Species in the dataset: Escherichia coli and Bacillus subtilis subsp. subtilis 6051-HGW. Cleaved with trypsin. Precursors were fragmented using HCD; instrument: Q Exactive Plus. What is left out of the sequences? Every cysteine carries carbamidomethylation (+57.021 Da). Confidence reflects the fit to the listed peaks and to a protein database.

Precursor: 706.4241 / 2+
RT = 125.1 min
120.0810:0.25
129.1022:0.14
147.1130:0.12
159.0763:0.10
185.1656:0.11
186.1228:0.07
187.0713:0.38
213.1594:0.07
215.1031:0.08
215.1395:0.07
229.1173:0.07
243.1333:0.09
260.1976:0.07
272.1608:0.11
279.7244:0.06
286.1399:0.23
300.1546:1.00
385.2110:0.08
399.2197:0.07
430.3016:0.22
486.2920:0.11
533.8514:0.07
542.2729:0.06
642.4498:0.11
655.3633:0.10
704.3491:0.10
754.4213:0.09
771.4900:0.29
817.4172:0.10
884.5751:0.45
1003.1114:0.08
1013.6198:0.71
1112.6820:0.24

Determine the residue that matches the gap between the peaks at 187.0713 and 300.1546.
For a gap of 113.0833, the match is leucine or isoleucine (L/I), with residue mass 113.0841.

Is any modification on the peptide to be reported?
No, nothing to report.

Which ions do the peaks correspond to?
b3 300.1546 | y9 1013.6198 | y8 884.5751 | b2 187.0713 | y7 771.4900 | y10 1112.6820 | y4 430.3016 | y1-H2O 129.1022 | y1 147.1130 | y6 642.4498 | int. LV-CO 185.1656 | a3 272.1608 | a2 159.0763 | int. EI 243.1333 | b4 399.2197 | int. LV 213.1594 | int. VE 229.1173 | int. EI-CO 215.1395

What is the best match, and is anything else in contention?
DALVEIEVIALVK (confidence 0.99)